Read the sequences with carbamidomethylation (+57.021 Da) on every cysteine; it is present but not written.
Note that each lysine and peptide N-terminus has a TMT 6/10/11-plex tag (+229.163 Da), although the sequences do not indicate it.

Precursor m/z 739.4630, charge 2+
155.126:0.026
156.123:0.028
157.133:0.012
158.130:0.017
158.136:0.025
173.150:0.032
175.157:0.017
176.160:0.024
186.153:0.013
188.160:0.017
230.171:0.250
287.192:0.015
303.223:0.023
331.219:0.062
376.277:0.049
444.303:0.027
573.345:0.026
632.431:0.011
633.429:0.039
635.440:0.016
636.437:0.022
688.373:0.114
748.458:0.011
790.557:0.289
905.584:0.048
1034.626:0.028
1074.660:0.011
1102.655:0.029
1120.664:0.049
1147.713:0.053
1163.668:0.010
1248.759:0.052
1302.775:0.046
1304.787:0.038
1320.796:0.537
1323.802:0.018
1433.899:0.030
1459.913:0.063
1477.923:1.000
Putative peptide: TLEDGKK (0.99)
Modifications: only the fixed ones
Elemental formula: C57[13C]12H119N12[15N]3O19
Monoisotopic mass: 1476.9120 Da
Mass error: -0.4 ppm
Explained intensity: 63%
Bonds covered: 5 of 6
Species: Homo sapiens
Neutral mass: 1476.911 Da
Ion assignments:
mz,ion
1477.923,p
790.557,y3
230.171,cleaved tag
688.373,b4
331.219,b1
1147.713,y6
376.277,y1
905.584,y4
1102.655,b6
1034.626,y5
444.303,b2
573.345,b3
303.223,a1
1074.660,a6

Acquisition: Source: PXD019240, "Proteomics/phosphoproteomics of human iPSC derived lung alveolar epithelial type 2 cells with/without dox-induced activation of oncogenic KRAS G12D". The sample analysed here came from Homo sapiens. Sample conditions: strain: iPSC line with NKX2-1 GFP and SFTPC tdTomato reporters; material: iPSC-derived alveolar epithelial type 2 cells; genotype: doxycycline-inducible KRAS G12D in AAVS1; extract: whole proteome; tmt mix: doxycycline vs vehicle. Protease used: trypsin. Instrument: Q Exactive HF-X. Note that fragments of known charge are reported as if singly charged.